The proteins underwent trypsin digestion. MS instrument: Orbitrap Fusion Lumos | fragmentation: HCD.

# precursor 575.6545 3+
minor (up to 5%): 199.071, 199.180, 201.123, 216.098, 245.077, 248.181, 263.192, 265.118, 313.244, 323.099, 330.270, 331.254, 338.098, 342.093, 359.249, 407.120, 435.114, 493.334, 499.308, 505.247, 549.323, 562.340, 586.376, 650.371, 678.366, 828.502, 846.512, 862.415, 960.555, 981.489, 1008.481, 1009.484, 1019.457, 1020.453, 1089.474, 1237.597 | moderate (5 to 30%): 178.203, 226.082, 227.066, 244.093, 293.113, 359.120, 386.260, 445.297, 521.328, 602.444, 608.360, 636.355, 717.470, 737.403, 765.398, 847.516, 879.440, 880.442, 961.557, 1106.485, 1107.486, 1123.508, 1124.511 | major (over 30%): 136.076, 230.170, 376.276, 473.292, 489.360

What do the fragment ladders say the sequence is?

Precursor neutral mass is 1723.942 Da (m/z 575.6545, charge state 3+).

Here is the y series, read from the C-terminus and starting from water plus a proton (19.018):
y1 376.276: +357.258 = K(+229.16)
y2 489.360: +113.084 = L/I
y3 602.444: +113.084 = L/I
y4 717.470: +115.026 = D
y5 846.512: +129.042 = E
y6 960.555: +114.043 = N
From the final y ion to the whole peptide (MH+): 764.39 = residues not identified by this step

The b series goes from the N-terminus, and its starting value is a proton (1.007):
b2 473.292: +472.285 = a mass that would fit D + K(+229.16)
b3 636.355: +163.063 = Y
b4 765.398: +129.043 = E
b5 879.440: +114.042 = N
b6 1008.481: +129.041 = E
b7 1123.508: +115.027 = D
Between the last b ion and the whole peptide (MH+ - H2O): 583.43 = residues not identified by this step

Result: <472.285>YENEDLLK(+229.16), incomplete where a mass is shown. Mass does not tell L from I, so L stands for either.

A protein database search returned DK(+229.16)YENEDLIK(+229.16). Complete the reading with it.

472.285 = DK(+229.16) (calculated 472.285)
Calculated mass 1723.940 Da; observed 1723.942 Da.

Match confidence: near certain
Fragment assignments:
ion	m/z
y1	376.276
y2	489.360
b2	473.292
cleaved tag	230.170
immonium Y	136.076
b3	636.355
y3	602.444
b4	765.398
y4	717.470
b7	1123.508
int EN	244.093
int EN-H2O	226.082
a4	737.403
a3	608.360
b5 13C	880.442
b5	879.440
b7-NH3	1106.485
int NED	359.120
a2	445.297
int K(+229.16)Y	521.328
int ED-H2O	227.066
int YE	293.113
y5	846.512
int ED	245.077
int YE-CO	265.118
int K(+229.16)YE	650.371
y6	960.555
b6	1008.481
int EN-CO	216.098
int K(+229.16)Y-CO	493.334
b5-NH3	862.415
y5-H2O	828.502
y1-NH3	359.249